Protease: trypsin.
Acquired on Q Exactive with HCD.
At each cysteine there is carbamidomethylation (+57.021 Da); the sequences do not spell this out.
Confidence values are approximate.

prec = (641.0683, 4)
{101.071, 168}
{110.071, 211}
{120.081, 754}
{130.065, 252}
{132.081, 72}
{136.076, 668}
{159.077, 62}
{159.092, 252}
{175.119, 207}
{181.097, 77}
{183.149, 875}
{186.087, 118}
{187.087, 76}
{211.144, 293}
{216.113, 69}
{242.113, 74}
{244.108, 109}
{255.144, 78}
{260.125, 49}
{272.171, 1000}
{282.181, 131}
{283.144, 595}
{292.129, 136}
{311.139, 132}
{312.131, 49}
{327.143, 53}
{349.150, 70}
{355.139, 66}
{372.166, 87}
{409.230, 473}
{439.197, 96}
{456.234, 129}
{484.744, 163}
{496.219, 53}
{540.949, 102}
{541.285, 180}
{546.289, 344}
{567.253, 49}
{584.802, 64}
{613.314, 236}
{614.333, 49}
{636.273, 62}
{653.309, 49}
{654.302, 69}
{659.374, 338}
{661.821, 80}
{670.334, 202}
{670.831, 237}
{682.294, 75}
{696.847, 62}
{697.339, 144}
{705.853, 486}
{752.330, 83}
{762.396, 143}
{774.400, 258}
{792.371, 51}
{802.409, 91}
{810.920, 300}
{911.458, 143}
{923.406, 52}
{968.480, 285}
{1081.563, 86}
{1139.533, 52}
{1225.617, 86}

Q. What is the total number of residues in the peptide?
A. Number of residues: 23.

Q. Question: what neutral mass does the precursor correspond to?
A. Taking the proton mass 1.00728 off the m/z and then multiplying by 4 gives 2560.244 Da.

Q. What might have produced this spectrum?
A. FYQGWSATPIANGSLGHDIHHPR (0.99)

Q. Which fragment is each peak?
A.
* 175.119 = y1 +R
* 272.171 = y2 +P
* 409.230 = y3 +H
* 546.289 = y4 +H
* 659.374 = y5 +I
* 774.400 = y6 +D
* 911.458 = y7 +H
* 456.234 = y7^2+
* 968.480 = y8 +G
* 484.744 = y8^2+
* 1081.563 = y9 +L
* 541.285 = y9^2+
* 584.802 = y10^2+ +S
* 1225.617 = y11 +G
* 613.314 = y11^2+
* 670.334 = y12^2+ +N
* 705.853 = y13^2+ +A
* 762.396 = y14^2+ +I
* 810.920 = y15^2+ +P
* 540.949 = y15^3+
* 311.139 = b2 +FY
* 439.197 = b3 +Q
* 496.219 = b4 +G
* 682.294 = b5 +W
* 255.144 = y2-17
* 661.821 = y12-17^2+
* 696.847 = y13-18^2+
* 697.339 = y13-17^2+
* 802.409 = y15-17^2+
* 923.406 = b8-18
* 283.144 = a2
* 654.302 = a5
* 159.077 = SA internal
* 183.149 = PI-28 internal
* 186.087 = QG internal
* 211.144 = PI internal
* 216.113 = GW-28 internal
* 242.113 = SAT-18 internal
* 244.108 = GW internal
* 260.125 = SAT internal
* 282.181 = PIA internal
* 292.129 = YQ internal
* 349.150 = YQG internal
* 372.166 = QGW internal
* 101.071 = Q immonium
* 110.071 = H immonium
* 120.081 = F immonium
* 136.076 = Y immonium
* 159.092 = W immonium
* 670.831 = y12^2+ iso1

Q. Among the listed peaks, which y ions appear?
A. y1, y2, y3, y4, y5, y6, y7, y8, y9, y10, y11, y12, y13, y14 and y15.

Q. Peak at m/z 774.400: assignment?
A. m/z 774.400, ion y6, the last 6 residues (DIHHPR), charge 1+.

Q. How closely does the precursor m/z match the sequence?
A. Using the theoretical m/z of 641.0663, one obtains an error of +3.2 ppm.

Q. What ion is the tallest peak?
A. The ion observed at m/z 272.171 is y2. It represents the last 2 residues (PR), charge 1+.